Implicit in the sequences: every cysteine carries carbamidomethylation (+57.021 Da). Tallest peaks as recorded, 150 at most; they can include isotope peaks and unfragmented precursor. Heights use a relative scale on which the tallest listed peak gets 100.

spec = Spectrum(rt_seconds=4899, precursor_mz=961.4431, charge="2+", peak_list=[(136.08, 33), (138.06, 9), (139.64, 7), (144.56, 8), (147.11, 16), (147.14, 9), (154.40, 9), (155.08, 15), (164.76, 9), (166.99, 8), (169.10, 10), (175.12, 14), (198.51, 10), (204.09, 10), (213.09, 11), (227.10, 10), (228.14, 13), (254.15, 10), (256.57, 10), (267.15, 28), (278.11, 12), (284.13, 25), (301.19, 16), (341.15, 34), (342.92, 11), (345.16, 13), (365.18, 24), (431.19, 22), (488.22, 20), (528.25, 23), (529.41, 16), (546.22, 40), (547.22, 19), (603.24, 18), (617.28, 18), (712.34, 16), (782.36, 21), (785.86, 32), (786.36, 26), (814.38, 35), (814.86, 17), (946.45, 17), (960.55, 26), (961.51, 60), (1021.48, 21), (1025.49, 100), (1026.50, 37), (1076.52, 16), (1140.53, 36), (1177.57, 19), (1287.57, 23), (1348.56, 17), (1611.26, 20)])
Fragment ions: 147.11 y1 | 365.18 y3 | 528.25 y4 | 1025.49 y9 | 1140.53 y10 | 1287.57 y11 | 785.86 y14 2+ | 814.38 y15 2+ | 782.36 b7 | 301.19 y3-CH4SO | 617.28 b6-H2O | 267.15 a2 | 155.08 internal GP | 213.09 internal DP | 284.13 internal PGE | 341.15 internal GPGE | 431.19 internal PGEF | 546.22 internal PGEFD | 136.08 immonium Y | 547.22 internal PGEFD isotope | 786.36 y14 2+ isotope | 1026.50 y9 isotope
First choice: FFGPGEFDPSVDVYAM[+15.9949]K
Est. probability: 99%
PTMs: oxidation on M16
Matched intensity: 58%
Bonds covered: 8 of 16
Protein's organism: Mus musculus
Precursor neutral mass: 1920.872 Da
Stretches of unproven order: P4-E6, P9-V13, A15-M16

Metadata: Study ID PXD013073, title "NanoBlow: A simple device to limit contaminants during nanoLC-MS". Sample origin: Mus musculus. The sample: material: brain tryptic digest; dose: 100 ng peptide injected. Protease used: trypsin. The spectra come from Q Exactive, and fragmentation was by HCD.